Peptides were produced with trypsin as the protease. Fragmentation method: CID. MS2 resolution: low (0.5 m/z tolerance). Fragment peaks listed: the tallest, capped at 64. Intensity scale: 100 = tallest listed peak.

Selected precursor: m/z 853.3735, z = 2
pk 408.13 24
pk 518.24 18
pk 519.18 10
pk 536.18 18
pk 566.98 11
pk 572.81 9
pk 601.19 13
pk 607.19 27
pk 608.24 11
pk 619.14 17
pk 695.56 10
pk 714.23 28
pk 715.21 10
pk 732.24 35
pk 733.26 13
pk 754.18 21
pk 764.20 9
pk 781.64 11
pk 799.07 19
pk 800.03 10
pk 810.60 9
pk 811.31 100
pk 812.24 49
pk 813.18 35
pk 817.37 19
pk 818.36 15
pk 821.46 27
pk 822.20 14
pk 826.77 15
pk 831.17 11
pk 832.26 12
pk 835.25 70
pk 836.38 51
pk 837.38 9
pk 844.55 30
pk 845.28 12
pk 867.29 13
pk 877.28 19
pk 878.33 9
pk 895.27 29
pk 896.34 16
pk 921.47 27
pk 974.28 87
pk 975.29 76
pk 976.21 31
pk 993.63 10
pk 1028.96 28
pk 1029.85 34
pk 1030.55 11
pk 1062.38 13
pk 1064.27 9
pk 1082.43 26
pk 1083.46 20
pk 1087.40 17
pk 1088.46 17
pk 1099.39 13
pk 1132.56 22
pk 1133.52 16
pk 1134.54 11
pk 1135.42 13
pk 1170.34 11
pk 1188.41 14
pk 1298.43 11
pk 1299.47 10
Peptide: LSDSDTLYGM[Oxidation]AQC[Carbamidomethyl]TK
Estimated confidence: 99%
Other contenders: -
Elemental formula: C69H112N18O28S2
Calculated monoisotopic mass: 1704.7335 Da
Precursor mass error: -0.6 ppm
Share of listed intensity explained: 46%
Bonds covered: 8 of 14
Precursor neutral mass: 1704.732 Da
Residues the ladder does not order: L1-D5, C13-K15
Peak annotations:
pk 408.13 24 y3
pk 518.24 18 b5 or y4-H2O
pk 519.18 10 none
pk 536.18 18 y4
pk 566.98 11 none
pk 572.81 9 none
pk 601.19 13 b6-H2O
pk 607.19 27 y5
pk 608.24 11 y5 13C
pk 619.14 17 b6
pk 695.56 10 none
pk 714.23 28 b7-H2O
pk 715.21 10 b7-H2O 13C
pk 732.24 35 b7
pk 733.26 13 b7 13C
pk 754.18 21 y6
pk 764.20 9 none
pk 781.64 11 none
pk 799.07 19 none
pk 800.03 10 none
pk 810.60 9 none
pk 811.31 100 y7
pk 812.24 49 y7 13C
pk 813.18 35 none
pk 817.37 19 none
pk 818.36 15 none
pk 821.46 27 none
pk 822.20 14 none
pk 826.77 15 none
pk 831.17 11 none
pk 832.26 12 none
pk 835.25 70 none
pk 836.38 51 none
pk 837.38 9 none
pk 844.55 30 precursor-H2O²⁺
pk 845.28 12 none
pk 867.29 13 none
pk 877.28 19 b8-H2O
pk 878.33 9 b8-H2O 13C
pk 895.27 29 b8
pk 896.34 16 b8 13C
pk 921.47 27 none
pk 974.28 87 y8
pk 975.29 76 none
pk 976.21 31 none
pk 993.63 10 none
pk 1028.96 28 none
pk 1029.85 34 none
pk 1030.55 11 none
pk 1062.38 13 none
pk 1064.27 9 none
pk 1082.43 26 none
pk 1083.46 20 none
pk 1087.40 17 y9
pk 1088.46 17 none
pk 1099.39 13 b10
pk 1132.56 22 none
pk 1133.52 16 none
pk 1134.54 11 none
pk 1135.42 13 none
pk 1170.34 11 b11
pk 1188.41 14 y10
pk 1298.43 11 b12
pk 1299.47 10 b12 13C